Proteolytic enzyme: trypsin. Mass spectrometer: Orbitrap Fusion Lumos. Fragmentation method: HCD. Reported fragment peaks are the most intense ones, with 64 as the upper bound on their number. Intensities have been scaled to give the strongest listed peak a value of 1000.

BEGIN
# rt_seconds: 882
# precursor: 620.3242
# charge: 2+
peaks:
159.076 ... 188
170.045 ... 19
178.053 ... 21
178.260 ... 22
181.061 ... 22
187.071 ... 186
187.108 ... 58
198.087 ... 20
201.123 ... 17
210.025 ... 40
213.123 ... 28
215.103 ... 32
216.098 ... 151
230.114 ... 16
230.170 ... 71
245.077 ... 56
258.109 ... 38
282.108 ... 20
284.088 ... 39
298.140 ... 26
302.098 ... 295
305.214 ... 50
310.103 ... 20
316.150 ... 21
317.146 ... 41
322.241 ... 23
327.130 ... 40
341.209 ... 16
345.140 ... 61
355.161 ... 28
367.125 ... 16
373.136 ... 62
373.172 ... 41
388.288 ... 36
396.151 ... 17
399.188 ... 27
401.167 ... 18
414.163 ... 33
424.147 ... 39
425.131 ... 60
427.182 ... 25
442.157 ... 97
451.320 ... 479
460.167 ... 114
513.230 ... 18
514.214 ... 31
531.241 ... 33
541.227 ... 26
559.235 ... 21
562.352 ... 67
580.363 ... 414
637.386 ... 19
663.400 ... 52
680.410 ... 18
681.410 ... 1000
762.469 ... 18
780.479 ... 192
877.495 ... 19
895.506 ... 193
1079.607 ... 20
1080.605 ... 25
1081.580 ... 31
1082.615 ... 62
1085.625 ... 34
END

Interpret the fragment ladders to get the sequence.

From precursor m/z 620.3242 and charge 2+, the neutral mass comes to 1238.634 Da.

y-ion series, C-terminus onward, starting at 19.018 (water plus a proton):
y1 451.320: +432.302 = K(+304.21)
y2 580.363: +129.043 = E
y3 681.410: +101.047 = T
y4 780.479: +99.069 = V
y5 895.506: +115.027 = D
y ion 1081.580: +186.074 = a mass that would fit W, or A + D, or E + G
MH+ exceeds the last y ion by 158.06, corresponding to a mass that would fit A + S, or G + T

b series, read from the N-terminus, starting from a proton (1.007):
b2 159.076: +158.069 = a mass that would fit A + S, or G + T
b3 216.098: +57.022 = G
b4 345.140: +129.042 = E
b5 460.167: +115.027 = D
b6 559.235: +99.068 = V
Step from the last b ion to MH+ less water: 662.40 = residues not identified by this step

That gives (158.069 Da)GEDVTEK[+304.2071]; these steps do not settle the rest.

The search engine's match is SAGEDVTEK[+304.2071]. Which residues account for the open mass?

The gap of 158.069 is SA, calculated 158.069.
Its calculated mass is 1238.632 Da, and the precursor gives 1238.634.

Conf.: 99%
Fragment matches:
mz,ion
681.41,y3
451.32,y1
580.36,y2
302.10,int. GED
895.51,y5
780.48,y4
159.08,b2
187.07,int. GE
216.10,b3
460.17,b5
442.16,b5-H2O
562.35,y2-H2O
373.14,int. AGED
345.14,b4
187.11,int. DV-CO
245.08,int. ED
663.40,y3-H2O
305.21,intact tag
317.15,a4
327.13,b4-H2O
284.09,int. GED-H2O
258.11,int. AGE
531.24,a6
215.10,int. DV
1081.58,y7
541.23,b6-H2O
298.14,int. DVT-H2O
559.24,b6
316.15,int. DVT
198.09,b3-H2O
877.50,y5-H2O
762.47,y4-H2O
401.17,int. GEDV
201.12,int. VT